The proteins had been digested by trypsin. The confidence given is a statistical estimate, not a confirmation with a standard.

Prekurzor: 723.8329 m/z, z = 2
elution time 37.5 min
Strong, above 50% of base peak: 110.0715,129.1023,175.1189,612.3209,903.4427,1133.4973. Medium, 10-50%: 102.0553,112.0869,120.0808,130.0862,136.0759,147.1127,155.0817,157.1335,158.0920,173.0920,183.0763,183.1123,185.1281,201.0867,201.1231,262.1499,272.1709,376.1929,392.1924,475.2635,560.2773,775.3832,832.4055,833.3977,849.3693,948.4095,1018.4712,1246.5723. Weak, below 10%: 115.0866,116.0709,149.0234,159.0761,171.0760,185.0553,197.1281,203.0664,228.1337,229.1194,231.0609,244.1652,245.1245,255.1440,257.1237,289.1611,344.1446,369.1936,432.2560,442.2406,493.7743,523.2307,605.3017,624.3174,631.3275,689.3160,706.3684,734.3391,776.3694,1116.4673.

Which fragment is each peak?
* 175.12 = y1 +R
* 289.16 = y2 +N
* 376.19 = y3 +S
* 475.26 = y4 +V
* 612.32 = y5 +H
* 775.38 = y6 +Y
* 832.41 = y7 +G
* 903.44 = y8 +A
* 1018.47 = y9 +D
* 1133.50 = y10 +N(deam)
* 1246.57 = y11 +L
* 201.09 = b2 +EA
* 158.09 = y1-NH3
* 1116.47 = y10-NH3
* 183.08 = b2-H2O
* 102.06 = a1
* 173.09 = a2
* 157.13 = internal AL-CO
* 185.13 = internal AL
* 201.12 = internal LN(deam)-CO
* 203.07 = internal N(deam)D-CO
* 229.12 = internal LN(deam)
* 231.06 = internal N(deam)D
* 344.14 = internal LN(deam)D
* 110.07 = imm. H
* 112.09 = imm. R-NH3
* 136.08 = imm. Y

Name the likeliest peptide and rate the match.
* EALN(deam)DAGYHVSNR (firm, 99%)

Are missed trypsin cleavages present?
No, none.

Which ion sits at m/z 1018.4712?
Peak m/z 1018.4712 -> y9: the last 9 residues (DAGYHVSNR), charge 1+.